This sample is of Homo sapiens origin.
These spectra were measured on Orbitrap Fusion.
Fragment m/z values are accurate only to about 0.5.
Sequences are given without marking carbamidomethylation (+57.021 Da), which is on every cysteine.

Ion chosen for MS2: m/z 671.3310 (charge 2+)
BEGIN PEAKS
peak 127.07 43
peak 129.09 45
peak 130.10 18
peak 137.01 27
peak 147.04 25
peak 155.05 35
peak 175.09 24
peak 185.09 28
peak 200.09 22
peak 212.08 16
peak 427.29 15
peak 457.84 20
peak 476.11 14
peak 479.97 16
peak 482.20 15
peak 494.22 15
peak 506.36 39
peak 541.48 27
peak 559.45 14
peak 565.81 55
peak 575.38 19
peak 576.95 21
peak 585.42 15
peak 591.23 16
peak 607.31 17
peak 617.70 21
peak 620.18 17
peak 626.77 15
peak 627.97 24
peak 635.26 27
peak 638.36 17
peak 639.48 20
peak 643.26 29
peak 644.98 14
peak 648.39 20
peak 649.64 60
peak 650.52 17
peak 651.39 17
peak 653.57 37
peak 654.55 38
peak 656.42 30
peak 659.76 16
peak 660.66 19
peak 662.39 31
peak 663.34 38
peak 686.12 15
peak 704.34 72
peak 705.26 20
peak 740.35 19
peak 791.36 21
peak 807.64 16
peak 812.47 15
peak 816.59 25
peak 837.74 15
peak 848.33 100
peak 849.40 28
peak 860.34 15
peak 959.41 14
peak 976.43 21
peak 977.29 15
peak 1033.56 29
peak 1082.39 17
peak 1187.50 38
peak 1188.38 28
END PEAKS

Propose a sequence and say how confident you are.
{"GPGPGQGSPGGGPGPR[Label:13C(6)15N(4)]": "99%"}

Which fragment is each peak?
y10 848.33
y8 704.34
y13^2 565.81
a2 127.07
y14 1187.50
b2 155.05
precursor-H2O^2 662.39
y12 1033.56
y14 M+1 1188.38
y1 185.09
b2-H2O 137.01
y11 976.43
y9 791.36
y8 M+1 705.26
y7 607.31
b8 638.36
b8-H2O 620.18
b3 212.08
y11 M+1 977.29
b6 494.22
y11-NH3 959.41
b6-H2O 476.11

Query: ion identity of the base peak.
The ion y10 gives the peak at m/z 848.33; it corresponds to the last 10 residues (GSPGGGPGPR), charge 1+.

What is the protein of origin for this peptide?
Probable tRNA (uracil-O(2)-)-methyltransferase (TRMT44, Q8IYL2), residues 71 to 86.